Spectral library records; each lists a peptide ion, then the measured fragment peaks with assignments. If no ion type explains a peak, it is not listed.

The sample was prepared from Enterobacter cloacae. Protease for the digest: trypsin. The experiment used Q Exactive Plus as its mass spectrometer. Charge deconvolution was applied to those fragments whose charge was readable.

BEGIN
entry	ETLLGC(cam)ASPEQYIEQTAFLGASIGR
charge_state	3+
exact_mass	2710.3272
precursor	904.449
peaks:
mz=213.0875 intensity=87 id=b2-H2O | mz=231.0979 intensity=41 id=b2 | mz=232.1410 intensity=100 id=y2 | mz=326.1716 intensity=185 id=b3-H2O | mz=344.1824 intensity=154 id=b3 |
mz=345.2246 intensity=76 id=y3 | mz=355.1619 intensity=163 id=internal PEQ | mz=432.2575 intensity=192 id=y4 | mz=439.2562 intensity=52 id=b4-H2O | mz=442.1943 intensity=38 id=internal SPEQ |
mz=457.2673 intensity=68 id=b4 | mz=496.2783 intensity=62 id=b5-H2O | mz=503.2953 intensity=165 id=y5 | mz=518.2261 intensity=75 id=internal PEQY | mz=560.3168 intensity=999 id=y6 |
mz=631.3105 intensity=49 id=internal PEQYI | mz=656.3025 intensity=63 id=b6-H2O | mz=673.4020 intensity=406 id=y7 | mz=727.3458 intensity=80 id=b7-H2O | mz=745.3552 intensity=112 id=b7 |
mz=760.3525 intensity=99 id=internal PEQYIE | mz=814.3774 intensity=159 id=b8-H2O | mz=820.4700 intensity=800 id=y8 | mz=832.3880 intensity=180 id=b8 | mz=891.5070 intensity=557 id=y9 |
mz=992.5547 intensity=442 id=y10 | mz=1058.4825 intensity=119 id=b10 | mz=1120.6161 intensity=311 id=y11 | mz=1168.5284 intensity=37 id=b11-H2O | mz=1186.5439 intensity=225 id=b11 |
mz=1231.6429 intensity=145 id=y12-H2O | mz=1249.6566 intensity=498 id=y12 | mz=1331.5917 intensity=95 id=b12-H2O | mz=1349.6079 intensity=263 id=b12 | mz=1362.7412 intensity=122 id=y13 |
mz=1462.6927 intensity=137 id=b13 | mz=1525.8086 intensity=77 id=y14 | mz=1802.8251 intensity=102 id=b16-H2O | mz=1820.8473 intensity=37 id=b16 | mz=1861.9460 intensity=66 id=y17-H2O |
mz=1879.9576 intensity=44 id=y17
END
Confidence in the match: very strong, 99%

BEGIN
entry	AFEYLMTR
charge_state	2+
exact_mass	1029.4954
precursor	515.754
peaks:
mz=74.0609 intensity=59 id=imm. T | mz=84.0452 intensity=75 id=imm. E-H2O | mz=86.0972 intensity=999 id=imm. L/I | mz=102.0556 intensity=119 id=imm. E | mz=112.0875 intensity=28 id=imm. R-NH3 |
mz=120.0813 intensity=365 id=imm. F | mz=136.0761 intensity=60 id=imm. Y | mz=158.0925 intensity=42 id=y1-NH3 | mz=175.1195 intensity=307 id=y1 | mz=191.1183 intensity=351 id=a2 |
mz=219.1132 intensity=135 id=b2 | mz=249.1235 intensity=31 id=internal FE-CO | mz=276.1674 intensity=36 id=y2 | mz=277.1192 intensity=29 id=internal FE | mz=348.1562 intensity=31 id=b3 |
mz=407.2083 intensity=89 id=y3 | mz=520.2933 intensity=104 id=y4 | mz=683.3557 intensity=216 id=y5 | mz=794.3878 intensity=36 id=y6-H2O | mz=812.3983 intensity=289 id=y6
END
Confidence in the match: very strong, 99%

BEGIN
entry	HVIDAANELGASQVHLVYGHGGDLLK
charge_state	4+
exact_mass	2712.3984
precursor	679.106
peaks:
mz=209.1401 intensity=95 id=a2 | mz=216.0980 intensity=50 id=internal SQ | mz=237.1349 intensity=106 id=b2 | mz=244.0927 intensity=46 id=internal NE | mz=350.2196 intensity=37 id=b3 |
mz=465.2484 intensity=52 id=b4 | mz=536.2836 intensity=248 id=b5 | mz=602.3531 intensity=51 id=y6 | mz=607.3215 intensity=350 id=b6 | mz=693.3660 intensity=164 id=a7 |
mz=721.3642 intensity=361 id=b7 | mz=739.4137 intensity=42 id=y7 | mz=796.4313 intensity=83 id=y8 | mz=833.3840 intensity=110 id=b8-NH3 | mz=847.4586 intensity=82 id=y16++ |
mz=850.4074 intensity=625 id=b8 | mz=959.4937 intensity=198 id=y9 | mz=1058.5690 intensity=191 id=y10 | mz=1171.6493 intensity=63 id=y11 | mz=1308.7094 intensity=299 id=y12 |
mz=1622.8658 intensity=183 id=y15 | mz=1733.9080 intensity=90 id=y17-NH3 | mz=1750.9264 intensity=999 id=y17 | mz=1864.0131 intensity=228 id=y18
END
Confidence in the match: very strong, 99%